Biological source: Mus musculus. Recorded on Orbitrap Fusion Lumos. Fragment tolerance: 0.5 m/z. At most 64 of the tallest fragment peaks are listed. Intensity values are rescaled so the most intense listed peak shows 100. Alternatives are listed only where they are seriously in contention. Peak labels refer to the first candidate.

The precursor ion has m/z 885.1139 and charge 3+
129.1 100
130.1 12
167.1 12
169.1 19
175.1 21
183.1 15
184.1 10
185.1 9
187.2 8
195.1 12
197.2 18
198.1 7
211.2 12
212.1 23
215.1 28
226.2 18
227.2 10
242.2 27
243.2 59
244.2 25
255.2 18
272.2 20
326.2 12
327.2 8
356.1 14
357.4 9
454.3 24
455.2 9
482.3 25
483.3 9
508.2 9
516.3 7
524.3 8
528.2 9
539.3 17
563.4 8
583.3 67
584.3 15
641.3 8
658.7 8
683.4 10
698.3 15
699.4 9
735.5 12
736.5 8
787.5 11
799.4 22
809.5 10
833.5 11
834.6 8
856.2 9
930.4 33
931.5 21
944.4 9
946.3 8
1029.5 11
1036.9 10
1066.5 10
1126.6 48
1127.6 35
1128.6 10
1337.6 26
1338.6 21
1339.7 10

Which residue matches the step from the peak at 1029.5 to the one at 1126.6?
They sit 97.1 apart, and that matches proline (P) (residue mass 97.1).

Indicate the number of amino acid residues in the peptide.
Peptide length = 23 residues.

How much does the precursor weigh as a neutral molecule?
(m/z − 1.00728) × 3 = 2652.320 Da.

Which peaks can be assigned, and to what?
[(175.1, "y1 +R"), (272.2, "y2 +P"), (482.3, "y4 +PI"), (583.3, "y5 +T"), (698.3, "y6 +D"), (799.4, "y7 +T"), (930.4, "y8 +M"), (1029.5, "y9 +V"), (1126.6, "y10 +P"), (1337.6, "y12 +PN"), (1036.9, "y18^2"), (356.1, "b3 +LEL"), (809.5, "b7"), (255.2, "y2-NH3"), (215.1, "a2"), (483.3, "y4 M+1"), (584.3, "y5 M+1"), (699.4, "y6 M+1"), (931.5, "y8 M+1"), (1127.6, "y10 M+1"), (1338.6, "y12 M+1")]

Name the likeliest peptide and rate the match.
LELKPIDKS(+79.97)PDPNPVMTDTPIPR
Confidence: confident

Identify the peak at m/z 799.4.
m/z 799.4 is due to y7, that is, the last 7 residues (TDTPIPR), charge 1+.

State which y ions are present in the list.
y1, y2, y4, y5, y6, y7, y8, y9, y10, y12 and y18.

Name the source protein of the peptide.
Neogenin (Neo1, P97798), residues 1201 to 1223.